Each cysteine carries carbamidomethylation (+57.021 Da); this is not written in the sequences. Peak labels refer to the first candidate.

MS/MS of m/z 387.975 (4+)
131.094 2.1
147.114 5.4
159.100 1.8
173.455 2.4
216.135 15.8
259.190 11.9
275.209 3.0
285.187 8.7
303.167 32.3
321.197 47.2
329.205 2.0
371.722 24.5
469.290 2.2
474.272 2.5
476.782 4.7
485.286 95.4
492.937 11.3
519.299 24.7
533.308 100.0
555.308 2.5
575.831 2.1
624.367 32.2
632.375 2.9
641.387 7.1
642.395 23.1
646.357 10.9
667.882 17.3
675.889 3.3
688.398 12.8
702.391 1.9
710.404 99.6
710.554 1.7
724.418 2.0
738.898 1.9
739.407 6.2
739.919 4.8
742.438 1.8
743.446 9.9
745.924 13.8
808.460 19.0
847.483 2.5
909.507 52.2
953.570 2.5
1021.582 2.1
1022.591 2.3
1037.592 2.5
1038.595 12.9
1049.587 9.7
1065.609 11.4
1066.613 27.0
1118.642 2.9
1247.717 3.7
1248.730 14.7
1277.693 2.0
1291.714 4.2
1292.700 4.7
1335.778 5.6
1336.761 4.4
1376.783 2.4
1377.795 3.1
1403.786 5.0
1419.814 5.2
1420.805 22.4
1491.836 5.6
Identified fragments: 147.114 [y1], 275.209 [y2], 131.094 [z1], 259.190 [z2], 485.286 [z4], 641.387 [z5], 321.197 [z5++], 742.438 [z6], 371.722 [z6++], 1037.592 [z9], 519.299 [z9++], 1247.717 [z11], 624.367 [z11++], 667.882 [z12++], 216.135 [c2], 303.167 [c3], 808.460 [c8], 909.507 [c9], 1065.609 [c10], 533.308 [c10++], 1291.714 [c12], 646.357 [c12++], 710.404 [c13++], 642.395 [z5+H], 743.446 [z6+H], 1038.595 [z9+H], 1248.730 [z11+H]
Possible sequences:
1. TPSLPTPPTREPKK [confident]
Elemental formula: C69H117N19O21
Bond coverage: 8 of 13
Source protein: Microtubule-associated protein tau (Mapt, P10637)
Protein positions: 504-517
Residues whose order the peaks leave open: T1-P2, L4-P5, T6-P8, E11-P12

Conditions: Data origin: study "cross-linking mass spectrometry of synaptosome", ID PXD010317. The specimen is from Mus musculus. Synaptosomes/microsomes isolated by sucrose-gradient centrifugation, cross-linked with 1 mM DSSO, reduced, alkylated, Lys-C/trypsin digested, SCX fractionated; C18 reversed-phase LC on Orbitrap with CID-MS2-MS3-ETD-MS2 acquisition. Protease: trypsin. The spectra come from LTQ Orbitrap Elite, and fragmentation was by ETD.